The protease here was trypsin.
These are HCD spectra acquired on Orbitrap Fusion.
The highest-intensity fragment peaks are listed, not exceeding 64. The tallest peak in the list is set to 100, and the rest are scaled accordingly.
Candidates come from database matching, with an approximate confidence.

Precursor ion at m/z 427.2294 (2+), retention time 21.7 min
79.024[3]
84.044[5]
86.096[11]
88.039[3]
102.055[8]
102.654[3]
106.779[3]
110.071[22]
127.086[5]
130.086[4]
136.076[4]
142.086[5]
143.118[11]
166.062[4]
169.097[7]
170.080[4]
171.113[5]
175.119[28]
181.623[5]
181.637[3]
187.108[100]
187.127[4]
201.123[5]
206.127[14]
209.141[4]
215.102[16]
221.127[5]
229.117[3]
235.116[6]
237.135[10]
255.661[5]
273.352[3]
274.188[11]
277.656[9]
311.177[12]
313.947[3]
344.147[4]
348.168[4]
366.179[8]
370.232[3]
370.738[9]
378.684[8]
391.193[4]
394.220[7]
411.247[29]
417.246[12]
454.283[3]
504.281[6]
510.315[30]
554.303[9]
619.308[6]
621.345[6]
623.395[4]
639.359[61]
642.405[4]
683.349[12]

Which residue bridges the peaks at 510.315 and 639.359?
The gap equals 129.044 and corresponds to glutamate (E), which has a residue mass of 129.043.

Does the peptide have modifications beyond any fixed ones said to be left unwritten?
The answer is no.

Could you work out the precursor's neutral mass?
Subtract 1.00728 from the m/z and multiply the result by 2: 852.444 Da.

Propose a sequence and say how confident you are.
DVEVHVR (very high, 99%)

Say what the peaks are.
84.04: E-H2O immonium, 88.04: a1, 102.06: E immonium, 110.07: H immonium, 175.12: y1, 187.11: a2, 201.12: VE-CO internal, 209.14: VH-CO internal, 215.10: b2, 229.12: VE internal, 237.14: VH internal, 255.66: y4^2, 274.19: y2, 311.18: y5-H2O^2, 344.15: b3, 348.17: EVH-H2O internal, 366.18: EVH internal, 394.22: y3-NH3, 411.25: y3, 510.32: y4, 621.35: y5-H2O, 639.36: y5